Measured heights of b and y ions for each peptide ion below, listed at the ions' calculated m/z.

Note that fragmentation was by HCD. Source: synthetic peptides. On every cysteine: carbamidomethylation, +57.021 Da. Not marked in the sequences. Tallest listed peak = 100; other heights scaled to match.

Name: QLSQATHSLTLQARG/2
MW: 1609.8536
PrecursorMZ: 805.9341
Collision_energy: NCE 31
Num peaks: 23
242.150 30 b2
303.178 13 y3
329.182 17 b3
431.236 23 y4
491.775 16 y9++
528.278 6 b5
542.299 7 y10++
544.320 22 y5
577.817 5 y11++
629.325 4 b6
641.847 12 y12++
645.368 37 y6
685.363 93 y13++
741.905 18 y14++
758.452 21 y7
766.384 11 b7
768.418 6 b14++
845.484 100 y8
982.543 90 y9
1083.591 71 y10
1154.628 48 y11
1282.686 11 y12
1369.718 39 y13

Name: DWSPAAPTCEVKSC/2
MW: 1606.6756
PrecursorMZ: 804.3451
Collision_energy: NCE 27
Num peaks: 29
179.048 9 y1
266.081 12 y2
302.114 33 b2
389.146 19 b3
394.175 21 y3
442.186 3 y7++
486.198 3 b4
490.712 12 y8++
493.244 7 y4
526.231 11 y9++
557.235 7 b5
561.750 1 y10++
610.276 100 y11++
622.286 3 y5
628.273 16 b6
653.792 27 y12++
671.808 1 b12++
746.832 1 y13++
782.317 5 y6
826.373 6 b8
883.365 3 y7
980.418 80 y8
1051.455 19 y9
1115.446 1 b10
1122.492 7 y10
1214.515 2 b11
1219.545 36 y11
1306.577 11 y12
1429.642 1 b13

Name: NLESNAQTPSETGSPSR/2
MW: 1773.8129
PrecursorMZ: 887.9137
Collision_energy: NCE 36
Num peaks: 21
175.119 9 y1
228.134 31 b2
262.151 2 y2
357.177 20 b3
359.204 19 y3
444.209 2 b4
446.236 5 y4
459.220 2 y9++
503.257 11 y5
558.252 1 b5
604.305 25 y6
629.289 7 b6
733.348 5 y7
820.380 7 y8
917.432 100 y9
1018.480 37 y10
1146.539 20 y11
1217.576 16 y12
1331.619 10 y13
1418.651 20 y14
1547.693 8 y15

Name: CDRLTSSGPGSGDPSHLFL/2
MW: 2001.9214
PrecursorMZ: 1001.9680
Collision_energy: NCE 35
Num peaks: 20
279.170 3 y2
432.166 7 b3
515.254 5 y10++
529.313 3 y4
545.250 2 b4
645.773 3 b13++
646.298 7 b5
713.398 4 y6
733.330 4 b6
806.344 11 b16++
820.362 7 b7
862.886 4 b17++
877.383 13 b8
1029.500 3 y10
1031.458 4 b10
1118.490 5 b11
1175.511 7 b12
1290.538 100 b13
1387.591 4 b14
1474.623 23 b15

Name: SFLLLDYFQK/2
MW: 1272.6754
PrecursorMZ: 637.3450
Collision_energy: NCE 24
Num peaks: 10
147.113 24 y1
235.108 74 b2
348.192 75 b3
461.276 30 b4
520.295 19 y8++
585.303 14 y4
700.330 47 y5
813.414 100 y6
926.498 85 y7
1039.582 53 y8

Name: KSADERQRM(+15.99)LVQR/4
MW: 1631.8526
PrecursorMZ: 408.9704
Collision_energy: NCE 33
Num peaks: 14
175.119 19 y1
216.134 1 b2
303.178 11 y2
368.214 5 y8+++
402.198 12 b4
402.246 9 y3
408.204 5 b7++
409.737 4 y6++
411.228 75 y9+++
449.570 2 y10+++
473.249 11 y11+++
473.766 2 y7++
502.260 100 y12+++
665.848 7 b11++

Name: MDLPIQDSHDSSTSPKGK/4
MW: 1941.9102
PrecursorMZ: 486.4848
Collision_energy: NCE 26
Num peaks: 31
147.113 1 y1
204.134 2 y2
247.075 21 b2
258.661 1 y5++
332.229 1 y3
360.159 5 b3
377.519 3 y11+++
396.217 1 y8++
415.862 1 y12+++
429.282 2 y4
453.730 1 y9++
457.212 1 b4
458.548 1 y13+++
496.243 4 y14+++
516.314 1 y5
522.259 1 y10++
528.594 100 y15+++
565.775 4 y11++
566.288 19 y16+++
570.296 1 b5
604.630 2 y17+++
617.362 1 y6
623.289 4 y12++
687.318 12 y13++
704.394 1 y7
743.860 9 y14++
791.426 2 y8
792.387 17 y15++
906.442 2 y17++
906.453 2 y9
1130.544 1 y11

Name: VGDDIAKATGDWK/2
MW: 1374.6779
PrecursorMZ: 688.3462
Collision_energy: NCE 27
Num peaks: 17
147.113 23 y1
333.192 100 y2
387.151 25 b4
500.235 5 b5
505.241 7 y4
552.788 31 y10++
571.272 7 b6
606.288 15 y5
610.301 15 y11++
638.812 31 y12++
677.325 28 y6
699.367 7 b7
770.404 13 b8
805.420 28 y7
876.457 40 y8
989.541 6 y9
1043.500 95 b11

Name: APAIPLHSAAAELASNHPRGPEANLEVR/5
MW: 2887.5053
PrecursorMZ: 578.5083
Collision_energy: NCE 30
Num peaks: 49
169.097 82 b2
175.119 12 y1
240.134 23 b3
274.187 47 y2
350.711 2 b7++
353.218 8 b4
394.227 6 b8++
403.230 11 y3
429.745 8 b9++
450.271 2 b5
458.913 6 y12+++
465.264 8 b10++
496.927 2 y13+++
516.314 8 y4
525.938 12 y14+++
549.617 15 y15+++
551.290 2 b17+++
563.355 3 b6
565.304 9 b12++
570.810 4 y10++
587.311 12 y16+++
619.336 100 y11++
621.846 4 b13++
630.326 22 y17+++
654.005 5 y18+++
654.682 4 b20+++
677.684 9 y19+++
687.865 32 y12++
700.880 3 b15++
701.363 14 y20+++
730.373 16 y21+++
744.887 25 y13++
776.060 22 y22+++
788.403 78 y14++
813.754 3 y23+++
823.922 82 y15++
846.105 24 y24+++
872.449 9 b26+++
880.464 34 y16++
927.489 3 y8
929.520 3 b10
944.985 17 y17++
980.503 17 y18++
981.519 10 b20++
984.511 6 y9
1016.022 9 y19++
1051.541 10 y20++
1095.057 14 y21++
1163.586 2 y22++

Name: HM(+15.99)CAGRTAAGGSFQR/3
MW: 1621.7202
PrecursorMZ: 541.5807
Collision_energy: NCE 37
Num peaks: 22
175.119 16 y1
285.102 7 b2
303.178 1 y2
365.150 1 b6++
445.132 1 b3
450.246 2 y3
451.192 1 b8++
516.169 1 b4
525.776 1 y10++
537.278 2 y4
543.732 2 b11++
554.286 6 y11++
587.248 4 b12++
589.805 18 y12++
594.299 3 y5
651.321 19 y6
669.820 100 y13++
722.358 14 y7
743.338 20 y14++
793.395 10 y8
894.443 13 y9
972.414 2 b9